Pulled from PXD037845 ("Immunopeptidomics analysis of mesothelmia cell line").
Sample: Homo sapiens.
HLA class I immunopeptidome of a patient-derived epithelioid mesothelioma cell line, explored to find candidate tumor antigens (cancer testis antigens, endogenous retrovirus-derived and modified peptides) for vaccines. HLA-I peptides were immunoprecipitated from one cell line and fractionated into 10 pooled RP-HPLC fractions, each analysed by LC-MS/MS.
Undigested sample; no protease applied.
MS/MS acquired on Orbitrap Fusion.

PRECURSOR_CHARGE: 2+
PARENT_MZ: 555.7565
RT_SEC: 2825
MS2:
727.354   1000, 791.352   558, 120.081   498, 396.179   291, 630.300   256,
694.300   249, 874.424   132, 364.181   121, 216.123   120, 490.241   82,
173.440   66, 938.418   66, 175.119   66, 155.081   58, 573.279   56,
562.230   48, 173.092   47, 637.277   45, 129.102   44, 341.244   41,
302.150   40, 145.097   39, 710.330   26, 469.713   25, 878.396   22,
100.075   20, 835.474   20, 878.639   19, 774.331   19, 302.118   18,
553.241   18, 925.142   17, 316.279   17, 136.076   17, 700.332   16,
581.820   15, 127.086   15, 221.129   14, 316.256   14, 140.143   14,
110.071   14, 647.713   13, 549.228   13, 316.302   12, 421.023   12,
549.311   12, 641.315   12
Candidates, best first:
* ATFPGM(+15.99)WER - 99%
Modified residues: oxidation on M6
Backbone bonds with an ion: 6 of 8
Protein: Kynurenine--oxoglutarate transaminase 3 (KYAT3, Q6YP21)
Taxon: Homo sapiens
Residues whose order the peaks leave open: A1-T2, W7-E8
What each peak is:
mz,ion
175.119,y1
490.241,y3
637.277,y4
694.300,y5
791.352,y6
396.179,y6^2+
938.418,y7
469.713,y7^2+
173.092,b2
573.279,y4-CH4SO
630.300,y5-CH4SO
727.354,y6-CH4SO
774.331,y6-NH3
364.181,y6-CH4SO^2+
874.424,y7-CH4SO
155.081,b2-H2O
302.150,b3-H2O
145.097,a2
302.118,int. PGM(+15.99)
120.081,immonium F